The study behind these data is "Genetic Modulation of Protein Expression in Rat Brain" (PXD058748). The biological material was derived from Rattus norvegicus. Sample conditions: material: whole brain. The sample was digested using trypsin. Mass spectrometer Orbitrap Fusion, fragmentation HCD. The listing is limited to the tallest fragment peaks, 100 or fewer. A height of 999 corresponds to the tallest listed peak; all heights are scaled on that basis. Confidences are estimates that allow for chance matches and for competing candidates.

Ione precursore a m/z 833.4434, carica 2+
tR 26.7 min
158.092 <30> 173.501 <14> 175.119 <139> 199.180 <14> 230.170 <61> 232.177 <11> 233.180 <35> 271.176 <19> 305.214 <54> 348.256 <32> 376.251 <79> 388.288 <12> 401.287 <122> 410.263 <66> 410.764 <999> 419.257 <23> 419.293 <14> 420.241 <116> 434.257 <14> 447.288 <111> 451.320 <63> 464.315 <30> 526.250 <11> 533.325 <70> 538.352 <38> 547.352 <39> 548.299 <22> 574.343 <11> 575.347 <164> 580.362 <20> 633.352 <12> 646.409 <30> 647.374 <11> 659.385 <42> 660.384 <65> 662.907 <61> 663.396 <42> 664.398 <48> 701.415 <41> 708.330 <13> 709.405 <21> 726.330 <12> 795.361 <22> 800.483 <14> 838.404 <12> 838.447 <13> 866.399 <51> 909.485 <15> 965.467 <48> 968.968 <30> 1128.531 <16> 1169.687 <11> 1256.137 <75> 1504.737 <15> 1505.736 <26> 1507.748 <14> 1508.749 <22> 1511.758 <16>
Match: [+304.2071]-NEC[+57.0215]SAVYSK[+304.2071] [0.90]
Modified residues: a TMTpro tag on the N-terminus, carbamidomethylation on C3 and a TMTpro tag on K9
Elemental formula: C59[13C]14H118N14[15N]4O23S
Calculated monoisotopic mass: 1664.8689 Da
Precursor error: +2.0 ppm
Intensity explained: 13%
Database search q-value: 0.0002
Protein: Dystonin (Dst, A0A8I5ZQD4)
Neutral mass: 1664.872 Da
Order taken from the database: none
Peak identities: 451.320 = y1; 305.214 = cleaved tag; 866.399 = b5; 965.467 = b6; 701.415 = y3; 538.352 = y2; 419.257 = b1; 795.361 = b4; 548.299 = b2; 1128.531 = b7; 800.483 = y4; 708.330 = b3; 838.404 = a5